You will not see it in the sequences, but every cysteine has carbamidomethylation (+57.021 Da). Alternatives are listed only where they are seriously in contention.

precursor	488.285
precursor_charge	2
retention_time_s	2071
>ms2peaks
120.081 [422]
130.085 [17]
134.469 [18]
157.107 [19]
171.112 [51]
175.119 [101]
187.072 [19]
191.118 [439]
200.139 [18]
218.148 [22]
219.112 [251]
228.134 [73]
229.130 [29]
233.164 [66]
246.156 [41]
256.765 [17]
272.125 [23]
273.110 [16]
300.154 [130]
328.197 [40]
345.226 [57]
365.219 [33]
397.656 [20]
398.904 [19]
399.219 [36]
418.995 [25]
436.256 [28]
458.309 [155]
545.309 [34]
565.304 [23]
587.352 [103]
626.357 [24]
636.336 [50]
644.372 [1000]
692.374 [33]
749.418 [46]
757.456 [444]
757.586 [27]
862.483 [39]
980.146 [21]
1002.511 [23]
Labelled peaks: y6 = 644.372, y7 = 757.456, a2 = 191.118, imm(F) = 120.081, b2 = 219.112, y4 = 458.309, int IGE = 300.154, y5 = 587.352, y1 = 175.119, y3 = 345.226, int IG = 171.112, y2 = 246.156, y3-NH3 = 328.197, y2-NH3 = 229.130, y6-H2O = 626.357, int GE = 187.072, y1-H2O = 157.107
Hits: {"AFIGEIVAR": "near certain"}
Mods: none
Chemical formula: C45H74N12O12
Calculated mass: 974.5549 Da
Share of listed intensity explained: 82%
Bond coverage: 7 of 8
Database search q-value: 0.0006
Residues the ladder does not order: A1-F2

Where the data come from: The digestion used trypsin. For these measurements the instrument was Q Exactive HF and fragmentation was done by HCD.